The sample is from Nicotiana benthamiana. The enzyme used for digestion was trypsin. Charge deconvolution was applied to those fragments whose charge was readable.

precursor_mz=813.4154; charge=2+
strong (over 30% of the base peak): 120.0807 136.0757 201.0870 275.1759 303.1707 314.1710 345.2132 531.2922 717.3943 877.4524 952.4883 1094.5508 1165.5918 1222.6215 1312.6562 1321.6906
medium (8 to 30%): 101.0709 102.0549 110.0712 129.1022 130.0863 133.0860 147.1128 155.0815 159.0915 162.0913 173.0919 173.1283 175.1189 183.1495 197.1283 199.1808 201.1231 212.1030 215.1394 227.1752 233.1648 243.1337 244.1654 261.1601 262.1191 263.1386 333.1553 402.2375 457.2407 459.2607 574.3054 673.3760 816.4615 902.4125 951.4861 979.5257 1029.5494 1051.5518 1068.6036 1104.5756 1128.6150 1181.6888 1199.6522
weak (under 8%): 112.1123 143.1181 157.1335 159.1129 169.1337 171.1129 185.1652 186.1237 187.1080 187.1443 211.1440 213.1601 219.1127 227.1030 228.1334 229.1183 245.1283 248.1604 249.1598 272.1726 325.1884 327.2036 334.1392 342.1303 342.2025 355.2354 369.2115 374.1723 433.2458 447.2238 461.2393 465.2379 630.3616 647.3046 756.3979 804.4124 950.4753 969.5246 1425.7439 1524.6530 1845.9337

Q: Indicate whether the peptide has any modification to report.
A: No.

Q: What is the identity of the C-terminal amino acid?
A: That is lysine (K).

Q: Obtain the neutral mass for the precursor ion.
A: 1624.816 Da, calculated as (m/z − 1.00728) × 2.

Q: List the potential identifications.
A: AELFADYVSVWPTK (almost certain)

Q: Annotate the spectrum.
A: [(201.0870, "b_2"), (1165.5918, "y_10"), (345.2132, "y_3"), (120.0807, "imm. F"), (314.1710, "b_3"), (1094.5508, "y_9"), (531.2922, "y_4"), (1312.6562, "y_11"), (717.3943, "y_6"), (136.0757, "imm. Y"), (129.1022, "y_1-H2O"), (173.0919, "a_2"), (816.4615, "y_7"), (147.1128, "y_1"), (979.5257, "y_8"), (159.0915, "imm. W"), (130.0863, "y_1-NH3"), (102.0549, "imm. E"), (1425.7439, "y_12"), (804.4124, "precursor-H2O²⁺"), (334.1392, "internal FAD"), (327.2036, "y_3-H2O"), (630.3616, "y_5"), (433.2458, "a_4"), (461.2393, "b_4"), (447.2238, "internal LFAD"), (248.1604, "y_2"), (647.3046, "b_6")]

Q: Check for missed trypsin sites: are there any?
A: Missed cleavages: none.

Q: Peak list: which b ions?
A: b2, b3, b4 and b6.

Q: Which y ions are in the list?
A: y1, y2, y3, y4, y5, y6, y7, y8, y9, y10, y11 and y12.

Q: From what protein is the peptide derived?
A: Alpha-1,4 glucan phosphorylase (LOC104215145, A0A1U7VA08, Nicotiana sylvestris), residues 469 to 482; number of other genes with the same peptide: 2.